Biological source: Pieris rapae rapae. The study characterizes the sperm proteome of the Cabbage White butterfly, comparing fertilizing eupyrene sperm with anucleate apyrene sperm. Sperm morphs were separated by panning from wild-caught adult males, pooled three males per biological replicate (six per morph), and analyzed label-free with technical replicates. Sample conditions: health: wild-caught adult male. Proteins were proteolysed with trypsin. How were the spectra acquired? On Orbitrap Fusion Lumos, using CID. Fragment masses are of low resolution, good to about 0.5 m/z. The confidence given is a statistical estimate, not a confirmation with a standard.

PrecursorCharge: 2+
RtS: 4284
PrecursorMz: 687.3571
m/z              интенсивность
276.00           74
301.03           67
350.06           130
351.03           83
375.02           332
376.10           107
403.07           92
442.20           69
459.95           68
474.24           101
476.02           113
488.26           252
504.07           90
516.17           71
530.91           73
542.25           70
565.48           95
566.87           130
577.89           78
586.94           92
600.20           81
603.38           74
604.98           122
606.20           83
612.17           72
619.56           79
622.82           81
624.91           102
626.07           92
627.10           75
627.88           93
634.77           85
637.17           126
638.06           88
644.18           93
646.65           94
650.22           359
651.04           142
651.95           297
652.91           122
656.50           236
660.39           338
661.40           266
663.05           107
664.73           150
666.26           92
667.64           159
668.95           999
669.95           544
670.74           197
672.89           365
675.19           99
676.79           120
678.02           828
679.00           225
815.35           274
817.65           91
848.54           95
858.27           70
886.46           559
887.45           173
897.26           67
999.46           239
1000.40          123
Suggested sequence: C(cam)DVIAEGIINAAK, 0.98
Matched intensity: 29%
Measured neutral mass: 1372.700 Da
Order not fixed by the main ion series: C1-D2, E6-I8, N10-K13
What each peak is: 403.07 is y4, 516.17 is y5, 815.35 is y8, 886.46 is y9, 999.46 is y10, 276.00 is b2, 375.02 is b3, 488.26 is b4, 858.27 is b8, 678.02 is precursor-18^2+, 376.10 is b3 isotope, 887.45 is y9 isotope, 1000.40 is y10 isotope